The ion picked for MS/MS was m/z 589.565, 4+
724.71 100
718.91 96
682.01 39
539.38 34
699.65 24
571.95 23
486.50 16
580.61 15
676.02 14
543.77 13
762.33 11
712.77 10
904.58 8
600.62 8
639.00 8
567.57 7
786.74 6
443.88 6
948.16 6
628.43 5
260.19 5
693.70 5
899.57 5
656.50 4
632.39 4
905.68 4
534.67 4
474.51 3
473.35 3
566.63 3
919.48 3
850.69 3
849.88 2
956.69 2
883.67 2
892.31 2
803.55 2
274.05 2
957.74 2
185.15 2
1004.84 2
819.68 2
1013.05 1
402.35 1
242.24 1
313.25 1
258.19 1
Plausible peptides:
1. ALQEDVKDGEKPVNLSKDEIK (confidence 99%)
PTMs: none
Molecular formula: C101H171N27O37
Theoretical neutral mass: 2354.2329 Da
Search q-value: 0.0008
Source protein: Lipoprotein (NWMN_0428, A0A0H3K722)
Organism: Staphylococcus aureus
Measured neutral mass: 2354.231 Da
Peak labels: 185.15: b2, 260.19: y2, 313.25: b3, 486.50: y13+++, 539.38: b5-H2O, 567.57: y15+++, 571.95: y10++, 600.62: y16+++, 628.43: a6, 632.39: y5, 682.01: y18+++, 699.65: b19+++, 724.71: y19+++, 762.33: b14++ or y20+++, 786.74: y14++, 850.69: y15++, 899.57: b8, 956.69: b9, 957.74: b9 isotope

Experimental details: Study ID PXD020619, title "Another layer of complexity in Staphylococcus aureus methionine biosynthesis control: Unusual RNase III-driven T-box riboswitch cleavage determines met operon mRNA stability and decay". The sample was taken from Staphylococcus aureus subsp. aureus str. Newman. Sample conditions: strain: Newman; material: cells; medium: chemically defined medium without methionine; treatment: methionine addition after methionine deprivation; dose: 10 mM methionine. Digestion enzyme: trypsin. Fragment masses are of low resolution, good to about 0.5 m/z.